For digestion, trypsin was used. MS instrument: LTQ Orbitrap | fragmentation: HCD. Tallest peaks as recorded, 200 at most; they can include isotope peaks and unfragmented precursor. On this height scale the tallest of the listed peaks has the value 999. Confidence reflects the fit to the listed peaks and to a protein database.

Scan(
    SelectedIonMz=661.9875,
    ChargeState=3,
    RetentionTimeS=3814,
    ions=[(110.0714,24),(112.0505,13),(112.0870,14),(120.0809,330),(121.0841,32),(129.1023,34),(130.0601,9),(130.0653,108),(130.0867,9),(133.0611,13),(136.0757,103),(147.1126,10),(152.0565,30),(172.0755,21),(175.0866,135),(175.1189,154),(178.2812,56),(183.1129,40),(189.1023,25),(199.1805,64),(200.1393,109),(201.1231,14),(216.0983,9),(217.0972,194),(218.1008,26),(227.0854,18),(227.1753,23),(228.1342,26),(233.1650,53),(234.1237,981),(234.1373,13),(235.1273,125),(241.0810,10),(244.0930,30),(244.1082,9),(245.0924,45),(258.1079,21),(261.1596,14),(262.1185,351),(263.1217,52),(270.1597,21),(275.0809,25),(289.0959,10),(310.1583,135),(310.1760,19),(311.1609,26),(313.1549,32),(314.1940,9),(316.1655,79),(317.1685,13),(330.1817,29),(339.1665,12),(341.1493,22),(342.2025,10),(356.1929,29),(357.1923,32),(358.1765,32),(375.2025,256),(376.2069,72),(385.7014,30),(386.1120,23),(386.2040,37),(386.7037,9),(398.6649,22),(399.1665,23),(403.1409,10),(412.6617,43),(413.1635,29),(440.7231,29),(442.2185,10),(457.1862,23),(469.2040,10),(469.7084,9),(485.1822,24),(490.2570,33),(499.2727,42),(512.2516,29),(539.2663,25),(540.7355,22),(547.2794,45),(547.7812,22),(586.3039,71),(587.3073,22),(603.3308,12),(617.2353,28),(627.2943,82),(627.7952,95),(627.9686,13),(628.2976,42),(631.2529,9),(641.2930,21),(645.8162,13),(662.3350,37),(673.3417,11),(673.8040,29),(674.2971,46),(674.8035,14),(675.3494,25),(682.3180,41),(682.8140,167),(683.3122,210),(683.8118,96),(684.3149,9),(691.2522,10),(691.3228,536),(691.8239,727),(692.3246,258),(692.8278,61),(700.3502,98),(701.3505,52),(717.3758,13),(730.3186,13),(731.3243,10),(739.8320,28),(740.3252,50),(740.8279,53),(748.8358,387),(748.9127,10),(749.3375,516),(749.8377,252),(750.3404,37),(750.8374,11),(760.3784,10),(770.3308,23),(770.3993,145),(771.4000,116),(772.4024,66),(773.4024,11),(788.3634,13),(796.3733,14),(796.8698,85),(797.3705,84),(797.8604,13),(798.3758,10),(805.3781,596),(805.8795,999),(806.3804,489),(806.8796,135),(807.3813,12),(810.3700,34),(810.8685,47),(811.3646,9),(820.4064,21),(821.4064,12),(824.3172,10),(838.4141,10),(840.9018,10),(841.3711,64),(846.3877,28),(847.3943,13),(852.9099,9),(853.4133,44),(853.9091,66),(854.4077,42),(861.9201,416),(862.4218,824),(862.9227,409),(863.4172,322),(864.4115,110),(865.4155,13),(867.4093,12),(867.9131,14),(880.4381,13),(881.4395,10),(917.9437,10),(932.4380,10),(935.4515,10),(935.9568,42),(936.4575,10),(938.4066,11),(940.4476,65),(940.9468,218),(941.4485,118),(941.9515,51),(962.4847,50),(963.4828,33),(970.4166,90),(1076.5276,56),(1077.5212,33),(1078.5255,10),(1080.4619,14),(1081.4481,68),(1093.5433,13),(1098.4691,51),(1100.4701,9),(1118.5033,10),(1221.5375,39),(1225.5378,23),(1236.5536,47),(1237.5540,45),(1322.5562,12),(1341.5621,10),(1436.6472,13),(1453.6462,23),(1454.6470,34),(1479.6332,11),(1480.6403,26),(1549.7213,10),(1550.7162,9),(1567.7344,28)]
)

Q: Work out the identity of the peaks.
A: y1+ +R = 175.1189 | y5+ = 603.3308 | y6+ +N = 717.3758 | y7+ +Y = 880.4381 | y7++ = 440.7231 | y8++ +V = 490.2570 | y9+ +N = 1093.5433 | y9++ = 547.2794 | y10++ +C(cam) = 627.2943 | y11++ +Q = 691.3228 | y12++ +D = 748.8358 | y13++ +L = 805.3781 | y14++ +I = 861.9201 | y15++ +F = 935.4515 | b2+ +NF = 262.1185 | b3+ +I = 375.2025 | y2-NH3+ = 314.1940 | y4-NH3+ = 499.2727 | y5-NH3+ = 586.3039 | y6-NH3+ = 700.3502 | y7-H2O+ = 862.4218 | y8-NH3+ = 962.4847 | y9-NH3+ = 1076.5276 | y10-NH3+ = 1236.5536 | y11-H2O++ = 682.3180 | y11-NH3++ = 682.8140 | y12-NH3+ = 1479.6332 | y12-H2O++ = 739.8320 | y12-NH3++ = 740.3252 | y13-H2O++ = 796.3733 | y13-NH3++ = 796.8698 | y14-H2O++ = 852.9099 | y14-NH3++ = 853.4133 | b2-H2O+ = 244.1082 | b2-NH3+ = 245.0924 | b3-H2O+ = 357.1923 | b3-NH3+ = 358.1765 | a2+ = 234.1237 | IL-CO internal = 199.1805 | DQ-CO internal = 216.0983 | IL internal = 227.1753 | FI-CO internal = 233.1650 | DQ internal = 244.0930 | FI internal = 261.1596 | C(cam)N internal = 275.0809 | QC(cam) internal = 289.0959 | ILD internal = 342.2025 | QC(cam)N internal = 403.1409 | imm. R-NH3 = 112.0870 | imm. F = 120.0809 | imm. Y = 136.0757 | imm. F isotope = 121.0841 | a2+ isotope = 235.1273 | b2+ isotope = 263.1217 | b3+ isotope = 376.2069 | y9++ isotope = 547.7812 | y5-NH3+ isotope = 587.3073 | y10++ isotope = 627.7952 | y10++ 2nd isotope = 628.2976 | y11-NH3++ isotope = 683.3122 | y11-NH3++ 2nd isotope = 683.8118 | y11-NH3++ 3rd isotope = 684.3149 | y11++ isotope = 691.8239 | y11++ 2nd isotope = 692.3246 | y11++ 3rd isotope = 692.8278 | y6-NH3+ isotope = 701.3505 | y12-NH3++ isotope = 740.8279 | y12++ isotope = 749.3375 | y12++ 2nd isotope = 749.8377 | y12++ 3rd isotope = 750.3404 | y13-NH3++ isotope = 797.3705 | y13++ isotope = 805.8795 | y13++ 2nd isotope = 806.3804 | y13++ 3rd isotope = 806.8796 | y14-NH3++ isotope = 853.9091 | y14-NH3++ 2nd isotope = 854.4077 | y7-H2O+ isotope = 863.4172 | y7+ isotope = 881.4395 | y8-NH3+ isotope = 963.4828 | y10-NH3+ isotope = 1237.5540

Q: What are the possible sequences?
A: NFILDQC(cam)NVYNSGQRR
Confidence: 99%

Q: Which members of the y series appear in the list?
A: y1, y5, y6, y7, y8, y9, y10, y11, y12, y13, y14 and y15.

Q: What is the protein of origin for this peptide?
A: Heterogeneous nuclear ribonucleoprotein U-like protein 2 (Hnrnpul2, Q00PI9), residues 530 to 545.